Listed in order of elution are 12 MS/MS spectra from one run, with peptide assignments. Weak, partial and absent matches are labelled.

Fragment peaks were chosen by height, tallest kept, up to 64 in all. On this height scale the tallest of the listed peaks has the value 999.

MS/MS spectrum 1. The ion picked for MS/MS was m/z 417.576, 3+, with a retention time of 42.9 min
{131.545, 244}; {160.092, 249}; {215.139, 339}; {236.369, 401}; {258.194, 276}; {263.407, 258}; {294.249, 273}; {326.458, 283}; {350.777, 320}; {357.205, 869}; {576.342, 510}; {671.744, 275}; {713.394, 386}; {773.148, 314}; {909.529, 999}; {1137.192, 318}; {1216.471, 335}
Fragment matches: 909.529 y(8), 357.205 y(6)^2, 576.342 y(5), 713.394 y(6), 215.139 a(2)
Candidate: EIVPVHVSSRK (0.90)
PTMs: none
Explained intensity: 47%

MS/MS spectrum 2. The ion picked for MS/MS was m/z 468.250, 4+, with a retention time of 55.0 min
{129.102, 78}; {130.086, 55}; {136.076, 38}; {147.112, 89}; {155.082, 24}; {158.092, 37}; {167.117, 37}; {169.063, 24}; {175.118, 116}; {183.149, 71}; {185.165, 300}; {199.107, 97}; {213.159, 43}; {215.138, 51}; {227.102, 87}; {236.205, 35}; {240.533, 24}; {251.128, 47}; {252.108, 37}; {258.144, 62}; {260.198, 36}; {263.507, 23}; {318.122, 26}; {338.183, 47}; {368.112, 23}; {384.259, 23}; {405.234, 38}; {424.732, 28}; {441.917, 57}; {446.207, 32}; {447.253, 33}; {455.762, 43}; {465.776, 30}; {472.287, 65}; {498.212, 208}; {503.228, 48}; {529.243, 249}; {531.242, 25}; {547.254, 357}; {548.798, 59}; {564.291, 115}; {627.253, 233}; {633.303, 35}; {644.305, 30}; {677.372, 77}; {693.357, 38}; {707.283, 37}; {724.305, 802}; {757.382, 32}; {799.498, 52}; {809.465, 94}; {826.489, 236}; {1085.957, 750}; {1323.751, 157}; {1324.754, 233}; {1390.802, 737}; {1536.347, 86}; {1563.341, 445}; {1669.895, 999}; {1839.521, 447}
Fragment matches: 547.254 b(5), 529.243 b(5)-H2O, 826.489 y(7), 1324.754 y(12) 13C, 1323.751 y(12), 175.118 y(1), 809.465 y(7)-NH3, 472.287 y(4), 258.144 b(2), 441.917 y(12)^3, 455.762 y(8)-NH3^2, 405.234 y(7)-NH3^2, 158.092 y(1)-NH3, 446.207 b(4), 757.382 b(7), 644.305 b(6)
Candidate: KEMGTPLADTPTRPVTR (0.99)
PTMs: none
Explained intensity: 22%
Species: Rattus norvegicus

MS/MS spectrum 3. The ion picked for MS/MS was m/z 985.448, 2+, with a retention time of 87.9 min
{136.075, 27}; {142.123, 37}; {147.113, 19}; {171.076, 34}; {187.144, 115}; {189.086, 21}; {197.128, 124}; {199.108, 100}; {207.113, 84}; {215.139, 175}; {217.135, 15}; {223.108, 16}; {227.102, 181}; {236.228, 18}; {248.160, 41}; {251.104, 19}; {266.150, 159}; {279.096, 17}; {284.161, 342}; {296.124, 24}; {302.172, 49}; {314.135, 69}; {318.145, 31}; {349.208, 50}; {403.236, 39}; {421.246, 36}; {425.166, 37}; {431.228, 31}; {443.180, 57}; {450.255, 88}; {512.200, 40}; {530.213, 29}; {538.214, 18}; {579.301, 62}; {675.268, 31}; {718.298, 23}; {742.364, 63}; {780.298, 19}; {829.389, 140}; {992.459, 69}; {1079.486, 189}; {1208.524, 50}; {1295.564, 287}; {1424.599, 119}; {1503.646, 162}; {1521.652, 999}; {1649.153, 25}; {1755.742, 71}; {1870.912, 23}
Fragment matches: 1521.652 y(13), 284.161 b(3)-H2O, 1295.564 y(11), 1079.486 y(9), 227.102 int. PE, 215.139 b(2), 1503.646 y(13)-H2O, 829.389 y(7), 197.128 b(2)-H2O, 1424.599 y(12), 187.144 a(2), 199.108 int. PE-CO, 450.255 y(4), 1755.742 y(15), 992.459 y(8), 314.135 int. PES, 742.364 y(6), 579.301 y(5), 443.180 int. PESE, 1208.524 y(10), 349.208 y(3), 302.172 b(3), 248.160 y(2), 171.076 int. TS-H2O, 431.228 b(4)-H2O, 136.075 Y immonium, 296.124 int. PES-H2O, 189.086 int. TS, 147.113 y(1), 251.104 int. SY, 223.108 int. SY-CO
Candidate: ITSFPESESYSYETTTK (0.99)
PTMs: none
Explained intensity: 85%
Species: Rattus norvegicus

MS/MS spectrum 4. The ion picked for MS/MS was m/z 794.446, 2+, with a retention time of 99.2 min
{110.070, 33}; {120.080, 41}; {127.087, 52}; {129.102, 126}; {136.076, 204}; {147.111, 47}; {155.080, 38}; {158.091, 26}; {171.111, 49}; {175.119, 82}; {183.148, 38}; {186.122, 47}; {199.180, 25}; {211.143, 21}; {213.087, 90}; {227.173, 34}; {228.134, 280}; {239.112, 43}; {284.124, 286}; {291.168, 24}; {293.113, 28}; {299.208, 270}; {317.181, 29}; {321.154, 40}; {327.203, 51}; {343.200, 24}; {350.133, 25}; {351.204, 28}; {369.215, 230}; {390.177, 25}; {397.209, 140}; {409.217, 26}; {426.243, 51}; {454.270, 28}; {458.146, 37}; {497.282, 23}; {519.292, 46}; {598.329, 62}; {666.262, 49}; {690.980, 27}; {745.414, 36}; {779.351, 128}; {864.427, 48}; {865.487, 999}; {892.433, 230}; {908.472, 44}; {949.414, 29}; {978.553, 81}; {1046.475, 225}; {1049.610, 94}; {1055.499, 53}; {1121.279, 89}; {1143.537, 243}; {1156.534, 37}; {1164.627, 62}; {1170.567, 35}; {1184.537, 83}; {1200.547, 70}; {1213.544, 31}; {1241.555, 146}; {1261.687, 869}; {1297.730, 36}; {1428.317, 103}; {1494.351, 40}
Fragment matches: 865.487 y(9), 1261.687 y(13), 284.124 int. PDA, 228.134 b(3), 299.208 a(4), 369.215 int. PAVT, 397.209 int. PDAL, 1049.610 y(11), 213.087 int. PD, 175.119 y(1), 1164.627 y(12), 598.329 y(6), 127.087 int. PG-CO, 327.203 b(4), 426.243 y(4), 171.111 b(2), 183.148 int. LP-CO, 155.080 int. PG, 158.091 y(1)-NH3, 409.217 y(4)-NH3, 497.282 y(5), 211.143 int. LP
Candidate: IGGVPDALPAVTAPGPR (0.99)
PTMs: none
Explained intensity: 58%
Species: Rattus norvegicus

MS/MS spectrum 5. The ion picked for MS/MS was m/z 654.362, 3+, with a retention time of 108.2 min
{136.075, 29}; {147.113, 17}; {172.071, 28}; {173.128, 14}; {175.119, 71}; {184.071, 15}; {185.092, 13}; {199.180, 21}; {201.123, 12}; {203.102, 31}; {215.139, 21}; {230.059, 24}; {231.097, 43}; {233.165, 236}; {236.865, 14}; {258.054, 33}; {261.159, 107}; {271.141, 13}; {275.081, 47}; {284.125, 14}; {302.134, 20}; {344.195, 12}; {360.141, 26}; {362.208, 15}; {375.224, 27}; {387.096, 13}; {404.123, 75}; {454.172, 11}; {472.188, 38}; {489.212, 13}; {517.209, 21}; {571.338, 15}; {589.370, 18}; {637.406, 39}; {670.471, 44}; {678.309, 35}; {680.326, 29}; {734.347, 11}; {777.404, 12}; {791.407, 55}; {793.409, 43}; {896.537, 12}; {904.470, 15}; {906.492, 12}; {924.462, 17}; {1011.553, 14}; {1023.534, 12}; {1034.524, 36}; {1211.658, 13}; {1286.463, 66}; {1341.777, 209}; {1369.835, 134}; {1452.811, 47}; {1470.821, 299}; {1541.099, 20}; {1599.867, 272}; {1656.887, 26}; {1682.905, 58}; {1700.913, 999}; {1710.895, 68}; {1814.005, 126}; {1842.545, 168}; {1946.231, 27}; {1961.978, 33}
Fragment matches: 1700.913 y(14), 1470.821 y(12), 1599.867 y(13), 233.165 a(2), 1341.777 y(11), 1814.005 y(15), 261.159 b(2), 175.119 y(1), 1682.905 y(14)-H2O, 1452.811 y(12)-H2O, 670.471 y(5), 231.097 int. TE, 203.102 int. TE-CO, 360.141 int. TEE, 215.139 int. LT, 571.338 y(9)^2, 362.208 b(3), 173.128 int. LS-CO, 1011.553 y(8)-NH3, 1211.658 y(10)-NH3, 896.537 y(7)-NH3, 344.195 b(3)-H2O, 201.123 int. LS
Candidate: FLTEELSLDQDRIIIR (0.99)
PTMs: none
Explained intensity: 66%
Species: Rattus norvegicus

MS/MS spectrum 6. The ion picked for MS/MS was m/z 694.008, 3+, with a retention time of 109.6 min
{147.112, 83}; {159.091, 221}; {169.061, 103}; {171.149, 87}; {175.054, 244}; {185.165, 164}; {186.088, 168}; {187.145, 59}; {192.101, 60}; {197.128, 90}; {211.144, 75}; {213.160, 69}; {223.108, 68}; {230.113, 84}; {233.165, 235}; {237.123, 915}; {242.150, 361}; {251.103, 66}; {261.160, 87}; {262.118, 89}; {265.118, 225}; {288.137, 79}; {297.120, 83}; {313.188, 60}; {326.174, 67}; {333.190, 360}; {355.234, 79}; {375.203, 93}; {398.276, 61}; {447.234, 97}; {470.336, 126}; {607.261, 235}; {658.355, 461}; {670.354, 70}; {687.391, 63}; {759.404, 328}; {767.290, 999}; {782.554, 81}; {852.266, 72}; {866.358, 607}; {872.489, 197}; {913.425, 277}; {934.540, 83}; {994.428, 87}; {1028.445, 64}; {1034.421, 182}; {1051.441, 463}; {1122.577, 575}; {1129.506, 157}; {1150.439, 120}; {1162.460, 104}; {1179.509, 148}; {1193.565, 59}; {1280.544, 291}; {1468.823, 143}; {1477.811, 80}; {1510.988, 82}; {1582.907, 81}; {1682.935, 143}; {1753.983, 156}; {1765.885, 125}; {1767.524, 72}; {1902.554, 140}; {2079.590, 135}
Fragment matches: 767.290 y(6), 866.358 y(7), 1051.441 y(9), 242.150 b(3), 333.190 y(3), 1280.544 y(11), 607.261 y(5), 1034.421 y(9)-NH3, 1179.509 y(10), 1162.460 y(10)-NH3, 447.234 y(4), 375.203 int. NFL, 994.428 y(8), 355.234 b(4), 670.354 b(7)-NH3, 687.391 b(7)
Candidate: GALLANFLTQGQVC[Carbamidomethyl]C[Carbamidomethyl]NGTR (0.99)
PTMs: carbamidomethylation on C14 and carbamidomethylation on C15
Explained intensity: 37%
Species: Rattus norvegicus
Apparently also in the isolation window: TYSYLTPDLWK, charge 2, m/z 693.85; its peaks: 147.112 y(1), 265.118 b(2), 658.355 y(5), 759.404 y(6), 872.489 y(7), 1122.577 y(9)

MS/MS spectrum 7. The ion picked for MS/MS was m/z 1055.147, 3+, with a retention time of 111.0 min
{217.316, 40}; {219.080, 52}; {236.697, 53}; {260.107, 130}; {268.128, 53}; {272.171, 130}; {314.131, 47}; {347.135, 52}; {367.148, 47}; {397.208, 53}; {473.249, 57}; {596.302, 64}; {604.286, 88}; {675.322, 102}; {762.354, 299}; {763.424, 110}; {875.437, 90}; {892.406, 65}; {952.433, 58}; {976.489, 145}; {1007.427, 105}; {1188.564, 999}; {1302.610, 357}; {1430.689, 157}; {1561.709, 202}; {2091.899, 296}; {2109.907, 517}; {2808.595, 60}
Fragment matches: 1188.564 y(11), 1302.610 y(12), 762.354 y(7), 1561.709 y(14), 976.489 y(9), 272.171 y(2), 260.107 int. MQ, 1007.427 b(9), 675.322 y(6), 875.437 y(8), 604.286 y(5), 596.302 int. PDLAAQ, 473.249 y(4), 397.208 int. PDLA, 347.135 int. MQS, 219.080 b(2)
Candidate: SMMQSLSQNPDLAAQMQNPDTLSAMSNPR (0.90)
PTMs: none
Explained intensity: 66%
Species: Rattus norvegicus

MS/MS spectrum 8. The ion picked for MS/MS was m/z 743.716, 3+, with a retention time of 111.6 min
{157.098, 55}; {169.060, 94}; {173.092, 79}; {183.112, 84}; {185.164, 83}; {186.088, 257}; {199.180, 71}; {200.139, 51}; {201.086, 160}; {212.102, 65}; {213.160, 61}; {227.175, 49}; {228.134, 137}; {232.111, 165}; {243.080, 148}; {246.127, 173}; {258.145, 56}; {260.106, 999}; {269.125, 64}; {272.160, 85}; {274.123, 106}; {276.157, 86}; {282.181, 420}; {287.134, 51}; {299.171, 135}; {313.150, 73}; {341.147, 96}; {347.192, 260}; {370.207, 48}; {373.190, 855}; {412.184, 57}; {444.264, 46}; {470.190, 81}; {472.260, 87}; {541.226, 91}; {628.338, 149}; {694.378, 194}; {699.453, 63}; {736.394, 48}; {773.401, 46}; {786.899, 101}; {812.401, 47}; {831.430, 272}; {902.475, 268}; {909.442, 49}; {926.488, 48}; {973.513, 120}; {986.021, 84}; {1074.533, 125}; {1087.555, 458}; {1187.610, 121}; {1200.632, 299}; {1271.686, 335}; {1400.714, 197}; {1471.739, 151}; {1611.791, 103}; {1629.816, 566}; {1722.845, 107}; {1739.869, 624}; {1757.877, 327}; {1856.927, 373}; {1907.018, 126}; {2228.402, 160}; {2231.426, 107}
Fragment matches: 260.106 b(2), 373.190 b(3), 1739.869 y(17)-H2O, 1629.816 y(16), 1087.555 y(10), 1856.927 y(18), 1271.686 y(12), 1757.877 y(17), 1200.632 y(11), 831.430 y(7), 902.475 y(8), 347.192 y(3), 186.088 int. QG, 1400.714 y(13), 694.378 y(6), 246.127 int. C[Carbamidomethyl]L-CO, 232.111 a(2), 201.086 int. AE, 1471.739 y(14), 228.134 int. VQ, 299.171 int. ALN, 973.513 y(9), 274.123 int. C[Carbamidomethyl]L, 1611.791 y(16)-H2O, 786.899 y(15)^2, 472.260 b(4), 276.157 y(2), 185.164 int. LV-CO, 173.092 int. TA, 269.125 int. QGT-H2O, 213.160 int. LV, 258.145 y(2)-H2O, 200.139 int. VQ-CO, 287.134 int. QGT, 736.394 y(14)^2, 370.207 int. ALNA, 812.401 b(8)-NH3, 444.264 a(4)
Candidate: VC[Carbamidomethyl]LVQGTAEALNAAHSFIAEK (0.99)
PTMs: carbamidomethylation on C2
Explained intensity: 76%
Species: Rattus norvegicus

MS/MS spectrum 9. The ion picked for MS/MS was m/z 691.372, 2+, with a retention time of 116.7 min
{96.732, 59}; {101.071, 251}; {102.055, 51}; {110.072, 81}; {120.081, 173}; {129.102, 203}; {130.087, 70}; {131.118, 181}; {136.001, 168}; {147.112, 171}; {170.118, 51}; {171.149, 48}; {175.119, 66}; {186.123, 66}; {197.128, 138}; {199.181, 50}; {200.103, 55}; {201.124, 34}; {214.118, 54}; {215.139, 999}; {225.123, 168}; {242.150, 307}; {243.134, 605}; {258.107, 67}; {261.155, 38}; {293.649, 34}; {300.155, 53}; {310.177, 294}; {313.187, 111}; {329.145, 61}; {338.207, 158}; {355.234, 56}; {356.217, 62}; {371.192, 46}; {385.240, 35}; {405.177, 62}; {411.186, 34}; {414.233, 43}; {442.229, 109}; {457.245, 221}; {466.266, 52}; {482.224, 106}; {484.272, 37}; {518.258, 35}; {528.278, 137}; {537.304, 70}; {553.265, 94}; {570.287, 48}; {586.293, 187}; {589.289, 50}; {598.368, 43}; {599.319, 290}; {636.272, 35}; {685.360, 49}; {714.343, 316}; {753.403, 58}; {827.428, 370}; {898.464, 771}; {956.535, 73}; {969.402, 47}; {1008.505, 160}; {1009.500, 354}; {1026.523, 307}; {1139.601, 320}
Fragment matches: 215.139 a(2), 898.464 y(8), 243.134 b(2), 827.428 y(7), 1009.500 y(9)-NH3, 1139.601 y(10), 714.343 y(6), 242.150 int. LQ, 1026.523 y(9), 310.177 y(2), 599.319 y(5), 101.071 Q immonium, 457.245 y(3), 129.102 y(1)-H2O, 120.081 F immonium, 147.112 y(1), 225.123 b(2)-H2O, 1008.505 y(9)-H2O, 338.207 b(3)-H2O, 528.278 y(4), 313.187 int. LQA, 537.304 b(5)-H2O, 130.087 y(1)-NH3, 258.107 int. DAA, 405.177 int. DAAF, 356.217 b(3), 355.234 int. ILQ, 200.103 int. QA, 300.155 int. ALD, 466.266 b(4)-H2O, 102.055 a(1), 371.192 int. ALDA, 484.272 b(4)
Candidate: EILQALDAAFYK (0.99)
PTMs: none
Explained intensity: 77%
Species: Rattus norvegicus

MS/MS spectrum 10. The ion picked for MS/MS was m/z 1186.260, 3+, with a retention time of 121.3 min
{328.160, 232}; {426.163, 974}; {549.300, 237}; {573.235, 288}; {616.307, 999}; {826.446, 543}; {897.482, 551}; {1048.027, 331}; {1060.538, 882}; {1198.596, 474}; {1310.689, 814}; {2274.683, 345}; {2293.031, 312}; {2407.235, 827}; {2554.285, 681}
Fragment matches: 616.307 y(5), 426.163 b(4)-NH3, 1060.538 y(9), 1310.689 y(11), 897.482 y(8), 826.446 y(7), 1048.027 y(20)^2, 573.235 b(5)-NH3, 328.160 b(3)
Candidate: QQADFVDLSFPTISSTGPNGAIIHYAPIPETNR (0.60)

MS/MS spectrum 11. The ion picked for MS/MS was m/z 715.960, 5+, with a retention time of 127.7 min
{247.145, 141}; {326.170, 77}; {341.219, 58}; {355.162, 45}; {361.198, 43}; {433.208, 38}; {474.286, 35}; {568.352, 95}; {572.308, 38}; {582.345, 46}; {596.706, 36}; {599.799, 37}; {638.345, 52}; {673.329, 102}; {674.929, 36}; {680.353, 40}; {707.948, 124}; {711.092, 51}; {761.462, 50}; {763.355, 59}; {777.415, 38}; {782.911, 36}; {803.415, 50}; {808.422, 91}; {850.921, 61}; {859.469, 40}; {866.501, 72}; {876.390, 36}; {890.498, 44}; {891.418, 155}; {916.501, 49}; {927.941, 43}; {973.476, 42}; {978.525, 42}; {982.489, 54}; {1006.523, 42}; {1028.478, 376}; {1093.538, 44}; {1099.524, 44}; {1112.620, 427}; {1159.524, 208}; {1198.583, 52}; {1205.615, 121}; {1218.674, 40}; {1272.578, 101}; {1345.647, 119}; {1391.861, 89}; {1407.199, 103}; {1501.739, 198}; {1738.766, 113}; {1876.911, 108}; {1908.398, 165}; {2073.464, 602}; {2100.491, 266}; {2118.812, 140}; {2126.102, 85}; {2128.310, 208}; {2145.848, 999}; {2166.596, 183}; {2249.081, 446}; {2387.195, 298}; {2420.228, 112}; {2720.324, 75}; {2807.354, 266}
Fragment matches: 1028.478 y(7), 1159.524 y(8), 891.418 y(6), 247.145 b(2), 1345.647 b(12), 1876.911 b(17), 1407.199 b(25)^2, 673.329 b(12)^2, 1272.578 y(9), 326.170 int. PEV, 763.355 b(7), 341.219 int. LVQ, 982.489 b(18)^2, 1099.524 b(10)-H2O, 927.941 y(15)-NH3^2, 361.198 y(2), 973.476 b(18)-H2O^2, 433.208 b(4), 572.308 int. PEVVF, 474.286 y(3)
Candidate: FVADSKDKEPEVVFIGDSLVQLMHQC[Carbamidomethyl]EIWR (0.90)
PTMs: carbamidomethylation on C26
Explained intensity: 24%
Species: Rattus norvegicus

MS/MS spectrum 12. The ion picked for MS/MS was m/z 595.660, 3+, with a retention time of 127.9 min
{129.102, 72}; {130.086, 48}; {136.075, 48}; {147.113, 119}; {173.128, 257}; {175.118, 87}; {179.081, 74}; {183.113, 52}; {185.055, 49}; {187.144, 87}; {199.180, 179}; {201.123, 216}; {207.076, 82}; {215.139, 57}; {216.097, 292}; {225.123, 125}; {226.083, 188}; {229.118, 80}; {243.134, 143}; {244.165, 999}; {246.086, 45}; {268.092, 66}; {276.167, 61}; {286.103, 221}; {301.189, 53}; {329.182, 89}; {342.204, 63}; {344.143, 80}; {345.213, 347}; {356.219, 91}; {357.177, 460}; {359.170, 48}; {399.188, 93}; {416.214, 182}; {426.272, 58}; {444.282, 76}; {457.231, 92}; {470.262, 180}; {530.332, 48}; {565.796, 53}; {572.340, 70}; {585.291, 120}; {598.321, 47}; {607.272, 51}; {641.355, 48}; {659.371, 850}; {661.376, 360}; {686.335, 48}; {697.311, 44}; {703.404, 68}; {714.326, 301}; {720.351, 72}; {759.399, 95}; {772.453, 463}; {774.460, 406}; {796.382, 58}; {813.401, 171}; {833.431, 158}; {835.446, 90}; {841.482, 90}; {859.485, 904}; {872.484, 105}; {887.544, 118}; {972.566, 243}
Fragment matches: 244.165 y(2), 859.485 y(8), 659.371 y(6), 772.453 y(7), 357.177 b(3), 345.213 y(3), 714.326 b(6), 216.097 a(2), 173.128 int. IS-CO, 972.566 y(9), 201.123 int. IS, 226.083 b(2)-H2O, 416.214 int. SLSQ, 470.262 b(4), 813.401 b(7), 243.134 int. EI, 225.123 int. EI-H2O, 585.291 b(5), 147.113 y(1), 457.231 int. LDEV, 356.219 int. EIL, 841.482 y(8)-H2O, 329.182 a(3), 344.143 int. DEV, 229.118 int. LD, 444.282 y(4), 129.102 y(1)-H2O, 572.340 y(5), 342.204 int. ILD, 426.272 y(4)-H2O, 796.382 b(7)-NH3, 215.139 int. EI-CO, 183.113 int. IS-H2O, 686.335 a(6), 130.086 y(1)-NH3, 641.355 y(6)-H2O, 697.311 b(6)-NH3
Candidate: NEILDEVISLSQVTPK (0.99)
PTMs: none
Explained intensity: 73%
Species: Rattus norvegicus

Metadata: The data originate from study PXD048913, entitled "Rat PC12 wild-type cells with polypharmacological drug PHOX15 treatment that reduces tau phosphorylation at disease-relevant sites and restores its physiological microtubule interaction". Species sampled: Rattus norvegicus. NGF-differentiated PC12 cells were lysed in 8 M urea, reduced, alkylated and digested with trypsin/Lys-C; phosphopeptides were enriched with TiO2. Nano-LC on a PepMap C18 column, 180 min gradient, Q Exactive, label-free quantification. The proteins were cleaved with trypsin. MS/MS acquired on Q Exactive.